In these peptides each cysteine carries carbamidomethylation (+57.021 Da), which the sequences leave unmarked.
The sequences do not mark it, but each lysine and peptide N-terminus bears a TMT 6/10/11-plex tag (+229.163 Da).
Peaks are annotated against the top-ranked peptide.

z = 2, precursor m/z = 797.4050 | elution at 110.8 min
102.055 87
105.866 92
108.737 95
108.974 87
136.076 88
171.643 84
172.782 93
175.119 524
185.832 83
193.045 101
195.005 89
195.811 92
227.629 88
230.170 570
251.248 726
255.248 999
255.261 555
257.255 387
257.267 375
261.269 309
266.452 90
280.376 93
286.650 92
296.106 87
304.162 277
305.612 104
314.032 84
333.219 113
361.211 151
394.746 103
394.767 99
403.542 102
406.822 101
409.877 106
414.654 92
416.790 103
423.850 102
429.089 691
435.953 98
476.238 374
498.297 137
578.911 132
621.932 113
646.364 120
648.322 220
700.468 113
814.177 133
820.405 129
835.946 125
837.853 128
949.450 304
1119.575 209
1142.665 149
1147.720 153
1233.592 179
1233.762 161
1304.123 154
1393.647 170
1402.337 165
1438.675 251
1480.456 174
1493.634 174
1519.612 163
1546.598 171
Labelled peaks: 102.055 = immonium E; 175.119 = y1; 230.170 = tag ion; 304.162 = y2; 333.219 = a1; 361.211 = b1; 476.238 = b2; 648.322 = b4; 820.405 = b6; 949.450 = b7; 1233.592 = y11
Best match: MDATATELVEER (99%)
Mods: only the fixed ones | Theoretical neutral mass: 1592.7919 Da | Backbone bonds with an ion: 7 of 11 | Precursor neutral mass: 1592.795 Da

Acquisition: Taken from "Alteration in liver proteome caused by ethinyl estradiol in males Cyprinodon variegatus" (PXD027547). Taxon: Cyprinodon variegatus. The proteins were cleaved with trypsin. The data come from LTQ Orbitrap Elite.